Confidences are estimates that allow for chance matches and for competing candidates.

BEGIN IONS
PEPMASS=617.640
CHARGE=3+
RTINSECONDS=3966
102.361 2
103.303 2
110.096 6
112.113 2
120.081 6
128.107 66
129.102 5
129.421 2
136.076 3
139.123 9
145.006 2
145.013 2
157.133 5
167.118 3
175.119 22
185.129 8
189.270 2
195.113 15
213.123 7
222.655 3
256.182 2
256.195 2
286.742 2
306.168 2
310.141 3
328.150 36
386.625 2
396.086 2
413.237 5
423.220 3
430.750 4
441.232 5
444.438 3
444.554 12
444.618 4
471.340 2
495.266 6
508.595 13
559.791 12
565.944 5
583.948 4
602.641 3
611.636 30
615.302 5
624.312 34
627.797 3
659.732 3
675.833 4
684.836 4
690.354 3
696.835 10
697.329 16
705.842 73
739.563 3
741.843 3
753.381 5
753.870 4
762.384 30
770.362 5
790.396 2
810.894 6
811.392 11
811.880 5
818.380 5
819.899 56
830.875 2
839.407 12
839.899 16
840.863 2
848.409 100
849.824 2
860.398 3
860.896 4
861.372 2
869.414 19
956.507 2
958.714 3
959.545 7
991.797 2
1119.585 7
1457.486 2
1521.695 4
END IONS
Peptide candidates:
- (ac)-LGDLYEEEMRELRR - 99%
Molecular formula: C78H127N23O27S
Calculated mass: 1849.8992 Da
Intensity explained: 77%
Backbone bonds with an ion: 10 of 13
Protein: Vimentin (VIM, P08670)
Position in protein: 146-159
Organism: Homo sapiens
Measured neutral mass: 1849.898 Da
Residues the ladder does not order: M9-E11, L12-R13
Peaks accounted for:
175.119 y1
222.655 y3^2
430.750 y6^2
495.266 y7^2
559.791 y8^2
624.312 y9^2
705.842 y10^2
762.384 y11^2
508.595 y11^3
819.899 y12^2
848.409 y13^2
565.944 y13^3
213.123 b2
328.150 b3
441.232 b4
615.302 y9-H2O^2
696.835 y10-H2O^2
697.329 y10-NH3^2
753.381 y11-H2O^2
753.870 y11-NH3^2
810.894 y12-H2O^2
811.392 y12-NH3^2
839.407 y13-H2O^2
839.899 y13-NH3^2
195.113 b2-H2O
310.141 b3-H2O
423.220 b4-H2O
128.107 a1
185.129 a2
413.237 a4
611.636 p-H2O^3
136.076 immonium Y

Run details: Source organism: Homo sapiens. The digest was prepared with trypsin. Fragmented using HCD.